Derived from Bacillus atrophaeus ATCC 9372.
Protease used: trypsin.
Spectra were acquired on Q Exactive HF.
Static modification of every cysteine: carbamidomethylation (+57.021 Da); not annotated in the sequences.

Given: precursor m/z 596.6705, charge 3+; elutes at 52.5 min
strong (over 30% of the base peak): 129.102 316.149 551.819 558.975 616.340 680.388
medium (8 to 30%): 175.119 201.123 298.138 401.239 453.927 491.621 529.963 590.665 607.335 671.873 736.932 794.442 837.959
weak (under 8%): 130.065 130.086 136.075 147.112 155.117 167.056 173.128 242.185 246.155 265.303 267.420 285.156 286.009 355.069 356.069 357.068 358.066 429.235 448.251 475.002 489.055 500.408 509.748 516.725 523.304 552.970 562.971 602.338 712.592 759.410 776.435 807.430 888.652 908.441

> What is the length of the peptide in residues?
The peptide has 17 residues.

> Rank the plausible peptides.
LSDIKEGGVIGTSSLRR
Estimated probability: 0.99

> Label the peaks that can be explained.
| m/z | ion |
|---|---|
| 173.128 | a2 |
| 175.119 | y1 |
| 201.123 | b2 |
| 242.185 | int(IK) |
| 298.138 | b3-H2O |
| 316.149 | b3 |
| 401.239 | a4 |
| 429.235 | b4 |
| 491.621 | y14 3+ |
| 523.304 | y10 2+ |
| 529.963 | y15 3+ |
| 551.819 | y11 2+ |
| 558.975 | y16 3+ |
| 590.665 | precursor-H2O 3+ |
| 607.335 | y12-H2O 2+ |
| 616.340 | y12 2+ |
| 671.873 | y13-NH3 2+ |
| 680.388 | y13 2+ |
| 736.932 | y14 2+ |
| 759.410 | y7-NH3 |
| 776.435 | y7 |
| 794.442 | y15 2+ |
| 837.959 | y16 2+ |